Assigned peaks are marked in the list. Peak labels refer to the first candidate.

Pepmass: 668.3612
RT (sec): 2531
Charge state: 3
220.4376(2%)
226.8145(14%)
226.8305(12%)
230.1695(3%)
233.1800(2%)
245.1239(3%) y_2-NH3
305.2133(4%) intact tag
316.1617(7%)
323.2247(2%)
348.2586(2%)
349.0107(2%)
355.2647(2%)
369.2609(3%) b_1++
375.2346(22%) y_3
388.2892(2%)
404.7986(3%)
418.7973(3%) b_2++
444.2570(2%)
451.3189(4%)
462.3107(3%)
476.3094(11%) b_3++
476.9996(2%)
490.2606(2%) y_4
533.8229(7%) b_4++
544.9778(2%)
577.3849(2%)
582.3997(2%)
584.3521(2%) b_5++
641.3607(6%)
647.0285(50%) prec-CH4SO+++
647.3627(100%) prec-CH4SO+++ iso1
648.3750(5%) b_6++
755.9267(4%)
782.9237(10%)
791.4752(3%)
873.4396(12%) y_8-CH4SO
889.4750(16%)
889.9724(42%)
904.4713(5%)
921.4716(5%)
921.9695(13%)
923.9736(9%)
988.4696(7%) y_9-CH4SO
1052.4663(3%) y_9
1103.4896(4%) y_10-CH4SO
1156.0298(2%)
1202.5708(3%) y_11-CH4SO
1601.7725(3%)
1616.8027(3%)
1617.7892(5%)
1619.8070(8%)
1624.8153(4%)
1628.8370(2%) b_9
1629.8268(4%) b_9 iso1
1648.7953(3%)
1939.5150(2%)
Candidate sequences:
* (+304.21)-K(+304.21)VDDTQAM(+15.99)DLSR - 90%
Formula: C71[13C]14H145N19[15N]4O29S; Calculated mass: 2002.0650 Da; Precursor mass error: -1.6 ppm; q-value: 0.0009; From protein: Ribonuclease Y 2 (rny2, Q6ML54); Precursor neutral mass: 2002.062 Da

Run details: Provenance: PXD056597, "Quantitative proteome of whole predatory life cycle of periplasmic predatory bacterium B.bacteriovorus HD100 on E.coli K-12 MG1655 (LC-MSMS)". The sample derives from Bdellovibrio bacteriovorus HD100. Sample details: strain: HD100 and K-12 MG1655; material: cell pellet; genotype: wild type; medium: Ca/HEPES buffer. The protease used was trypsin. The instrument used was Orbitrap Fusion Lumos.